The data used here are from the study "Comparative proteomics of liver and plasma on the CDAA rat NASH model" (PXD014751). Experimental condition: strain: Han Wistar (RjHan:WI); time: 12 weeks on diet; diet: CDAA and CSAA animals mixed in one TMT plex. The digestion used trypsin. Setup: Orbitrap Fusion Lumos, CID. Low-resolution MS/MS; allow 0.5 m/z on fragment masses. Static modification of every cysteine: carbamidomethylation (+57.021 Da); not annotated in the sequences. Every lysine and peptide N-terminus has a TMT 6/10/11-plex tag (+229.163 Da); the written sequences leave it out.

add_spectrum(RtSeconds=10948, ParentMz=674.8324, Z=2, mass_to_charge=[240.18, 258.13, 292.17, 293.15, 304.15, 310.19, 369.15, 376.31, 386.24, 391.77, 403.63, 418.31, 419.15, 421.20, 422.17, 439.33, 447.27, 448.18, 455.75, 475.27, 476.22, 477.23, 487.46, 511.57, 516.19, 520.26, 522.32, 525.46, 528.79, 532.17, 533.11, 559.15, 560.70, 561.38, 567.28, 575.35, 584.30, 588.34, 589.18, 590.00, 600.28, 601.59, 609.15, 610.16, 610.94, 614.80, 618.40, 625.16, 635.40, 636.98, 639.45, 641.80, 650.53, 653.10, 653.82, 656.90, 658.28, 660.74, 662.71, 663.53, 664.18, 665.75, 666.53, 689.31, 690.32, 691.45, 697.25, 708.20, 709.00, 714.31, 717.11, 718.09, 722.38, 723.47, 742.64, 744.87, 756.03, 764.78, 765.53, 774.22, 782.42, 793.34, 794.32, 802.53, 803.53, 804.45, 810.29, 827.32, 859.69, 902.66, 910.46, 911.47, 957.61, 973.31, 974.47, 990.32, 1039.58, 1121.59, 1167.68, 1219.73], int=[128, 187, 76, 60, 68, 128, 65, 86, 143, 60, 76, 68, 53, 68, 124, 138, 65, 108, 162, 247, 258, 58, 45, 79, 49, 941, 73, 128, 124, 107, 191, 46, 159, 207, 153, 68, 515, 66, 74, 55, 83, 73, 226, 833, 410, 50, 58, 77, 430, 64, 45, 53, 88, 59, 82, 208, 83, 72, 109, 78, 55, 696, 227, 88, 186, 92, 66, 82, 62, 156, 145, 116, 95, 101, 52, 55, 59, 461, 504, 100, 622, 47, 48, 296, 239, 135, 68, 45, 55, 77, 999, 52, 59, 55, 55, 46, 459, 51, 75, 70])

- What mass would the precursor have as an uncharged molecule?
  1347.650 Da, obtained as 2 × (m/z − 1.00728).

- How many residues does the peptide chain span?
  It has 8 residues.

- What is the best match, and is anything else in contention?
  EYLFQEQY
Chance of being right: 99%

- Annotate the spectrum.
  910.46 (b(5)) | 665.75 (prec-H2O++) | 782.42 (b(4)) | 1039.58 (b(6)) | 635.40 (b(3)) | 714.31 (y(5)) | 567.28 (y(4)) | 439.33 (y(3)) | 310.19 (y(2)) | 422.17 (y(3)-NH3) | 292.17 (y(2)-H2O) | 1167.68 (b(7)) | 522.32 (b(2)) | 421.20 (y(3)-H2O) | 810.29 (y(6)-NH3) | 697.25 (y(5)-NH3) | 911.47 (b(5) M+1) | 827.32 (y(6))

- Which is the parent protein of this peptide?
  Selenocysteine-specific elongation factor (Eefsec, A0A8I6AN39), residues 358 to 365.

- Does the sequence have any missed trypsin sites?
  No.

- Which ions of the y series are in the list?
  y2, y3, y4, y5 and y6.